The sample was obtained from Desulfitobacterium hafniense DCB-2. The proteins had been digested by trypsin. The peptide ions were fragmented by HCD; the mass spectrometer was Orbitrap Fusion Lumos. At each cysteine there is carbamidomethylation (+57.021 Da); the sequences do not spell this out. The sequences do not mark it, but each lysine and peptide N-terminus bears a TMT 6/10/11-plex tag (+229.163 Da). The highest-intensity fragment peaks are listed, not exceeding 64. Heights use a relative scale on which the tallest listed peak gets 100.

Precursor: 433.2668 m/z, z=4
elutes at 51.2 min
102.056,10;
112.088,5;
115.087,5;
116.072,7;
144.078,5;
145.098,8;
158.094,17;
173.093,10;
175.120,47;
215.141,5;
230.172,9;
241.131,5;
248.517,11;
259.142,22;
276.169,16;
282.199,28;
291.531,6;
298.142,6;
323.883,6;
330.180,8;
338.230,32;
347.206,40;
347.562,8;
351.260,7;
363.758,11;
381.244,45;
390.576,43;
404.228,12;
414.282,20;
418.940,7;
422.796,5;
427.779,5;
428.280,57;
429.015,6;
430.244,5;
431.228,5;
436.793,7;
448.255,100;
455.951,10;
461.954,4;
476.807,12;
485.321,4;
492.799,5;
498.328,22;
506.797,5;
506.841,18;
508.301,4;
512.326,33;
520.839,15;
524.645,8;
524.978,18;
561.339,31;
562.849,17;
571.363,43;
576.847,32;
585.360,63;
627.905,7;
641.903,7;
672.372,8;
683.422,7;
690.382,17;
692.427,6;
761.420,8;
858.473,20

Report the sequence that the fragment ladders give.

Precursor record: m/z 433.2668 | charge 4+ | neutral mass 1729.038 Da.

y series, C-terminal end first, starting from the mass of water plus a proton (19.018):
y1 175.120: +156.102 = R
y2 276.169: +101.049 = T
y3 347.206: +71.037 = A
y4 448.255: +101.049 = T
y5 561.339: +113.084 = L/I
y6 690.382: +129.043 = E
y7 761.420: +71.038 = A
y8 858.473: +97.053 = P
Interval from the last y ion to the full peptide (MH+): 871.57 = unidentified residues

That gives [871.57 Da]PAELTATR; these steps do not settle the rest. L stands for leucine or isoleucine, which have the same mass.

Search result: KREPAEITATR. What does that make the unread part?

Gap 871.57 -> [TMT6plex]-K[TMT6plex]RE (871.565)
Whole peptide: calculated 1729.025 Da, measured 1729.038.

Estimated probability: 0.99
Annotated peaks:
mz,ion
448.255,y4
585.360,b6 2+
428.280,b3-NH3 2+
175.120,y1
390.576,b6 3+
347.206,y3
512.326,b5-NH3 2+
576.847,b6-NH3 2+
561.339,y5
259.142,y2-NH3
858.473,y8
158.094,y1-NH3
690.382,y6
276.169,y2
520.839,b5 2+
476.807,b4-NH3 2+
248.517,b2 3+
363.758,b2-NH3 2+
102.056,imm. E
173.093,int(TA)
230.172,whole tag
672.372,y6-H2O
145.098,int(TA-CO)
330.180,y3-NH3
347.562,b5 3+
761.420,y7
641.903,b7 2+
683.422,b8-H2O 2+
436.793,b3 2+
298.142,int(EPA)
323.883,b4 3+
291.531,b3 3+
692.427,b8 2+
430.244,y4-H2O
431.228,y4-NH3
215.141,int(IT)
112.088,imm. R-NH3
485.321,b4 2+
461.954,b8 3+